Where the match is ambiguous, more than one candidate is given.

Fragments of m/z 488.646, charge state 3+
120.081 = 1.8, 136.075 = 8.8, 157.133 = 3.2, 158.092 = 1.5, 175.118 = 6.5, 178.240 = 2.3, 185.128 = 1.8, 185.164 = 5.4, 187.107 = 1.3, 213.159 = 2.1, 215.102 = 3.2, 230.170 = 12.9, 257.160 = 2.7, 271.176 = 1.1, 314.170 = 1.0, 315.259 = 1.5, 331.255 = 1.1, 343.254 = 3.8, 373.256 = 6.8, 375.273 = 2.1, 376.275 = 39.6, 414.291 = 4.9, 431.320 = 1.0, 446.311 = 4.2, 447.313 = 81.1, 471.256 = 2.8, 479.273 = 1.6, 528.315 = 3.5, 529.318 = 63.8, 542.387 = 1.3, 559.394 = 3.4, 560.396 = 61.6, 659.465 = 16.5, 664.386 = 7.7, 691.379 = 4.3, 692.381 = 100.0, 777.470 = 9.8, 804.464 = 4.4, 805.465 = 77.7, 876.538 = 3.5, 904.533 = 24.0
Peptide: [TMT6plex]-LADYLVLAK[TMT6plex] (confident, 99%)
Modified residues: a TMT 6/10/11-plex tag on the N-terminus and a TMT 6/10/11-plex tag on K9
Formula: C64[13C]8H120N12[15N]2O17
Explained intensity: 90%
Bonds covered: 8 of 8
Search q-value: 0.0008
Protein match: Long-chain-fatty-acid--CoA ligase ACSBG1 (ACSBG1, A0ABI7Z3X1)
Residues whose order the peaks leave open: none
Matched peaks: 136.075 immonium Y | 157.133 int. LA-28 | 185.128 int. LA | 185.164 int. LV-28 | 213.159 int. LV | 230.170 whole tag | 315.259 a1 | 343.254 b1 | 376.275 y1 | 414.291 b2 | 447.313 y2 | 529.318 b3 | 542.387 y3-18 | 560.396 y3 | 659.465 y4 | 664.386 a4 | 692.381 b4 | 777.470 a5 | 805.465 b5 | 876.538 a6 | 904.533 b6

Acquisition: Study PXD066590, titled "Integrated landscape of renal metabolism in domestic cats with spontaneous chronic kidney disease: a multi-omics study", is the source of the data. Sample organism: Felis catus. Conditions of this sample: material: kidney medulla. Proteins were subjected to digestion with trypsin. Instrument of acquisition: Orbitrap Fusion Lumos.